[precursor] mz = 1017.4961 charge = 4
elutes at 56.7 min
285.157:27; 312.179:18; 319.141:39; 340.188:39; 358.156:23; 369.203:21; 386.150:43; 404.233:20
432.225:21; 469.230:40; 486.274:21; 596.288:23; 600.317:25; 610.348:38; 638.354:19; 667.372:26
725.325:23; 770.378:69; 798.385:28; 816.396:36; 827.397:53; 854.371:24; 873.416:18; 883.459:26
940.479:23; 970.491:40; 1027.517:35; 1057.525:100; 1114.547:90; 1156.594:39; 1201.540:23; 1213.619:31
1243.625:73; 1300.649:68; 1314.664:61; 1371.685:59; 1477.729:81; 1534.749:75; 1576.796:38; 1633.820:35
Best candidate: EKADVLC[Carbamidomethyl]PAGC[Carbamidomethyl]PLEEFSVFGNIVYASVSSIC[Carbamidomethyl]GAAVH[Carbamidomethyl]R [20%]; EKADVLC[Carbamidomethyl]PAGC[Carbamidomethyl]PLE[Carbamidomethyl]EFSVFGNIVYASVSSIC[Carbamidomethyl]GAAVHR [5%]; EKADVLC[Carbamidomethyl]PAGC[Carbamidomethyl]PLEE[Carbamidomethyl]FSVFGNIVYASVSSIC[Carbamidomethyl]GAAVHR [5%]
Ions assigned (first sequence):
285.157:27 [internal-GNI]; 312.179:18 [?]; 319.141:39 [internal-FGN]; 340.188:39 [internal-PLE]; 358.156:23 [?]; 369.203:21 [y2]; 386.150:43 [internal-C[Carbamidomethyl]PAG]; 404.233:20 [?]
432.225:21 [internal-FGNI]; 469.230:40 [internal-PLEE]; 486.274:21 [?]; 596.288:23 [internal-PAGC[Carbamidomethyl]PL]; 600.317:25 [?]; 610.348:38 [y5]; 638.354:19 [b6-H2O]; 667.372:26 [y6]
725.325:23 [?]; 770.378:69 [?]; 798.385:28 [b7-H2O]; 816.396:36 [b7]; 827.397:53 [y7]; 854.371:24 [?]; 873.416:18 [?]; 883.459:26 [?]
940.479:23 [y8]; 970.491:40 [?]; 1027.517:35 [y9]; 1057.525:100 [?]; 1114.547:90 [y10]; 1156.594:39 [?]; 1201.540:23 [b11]; 1213.619:31 [y11]
1243.625:73 [?]; 1300.649:68 [y12]; 1314.664:61 [?]; 1371.685:59 [y13]; 1477.729:81 [?]; 1534.749:75 [y14]; 1576.796:38 [?]; 1633.820:35 [y15]

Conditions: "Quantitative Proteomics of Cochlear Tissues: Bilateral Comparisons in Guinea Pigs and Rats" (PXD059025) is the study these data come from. Organisms in this study: Rattus norvegicus and Cavia porcellus. Experimental condition: run type: fraction series; material: cochlea (whole tissue); health: healthy; extract: SDS-PAGE in-gel trypsin digest; fraction: gel slice 4. Protease: trypsin. MS2 spectra: HCD, acquired on Q Exactive.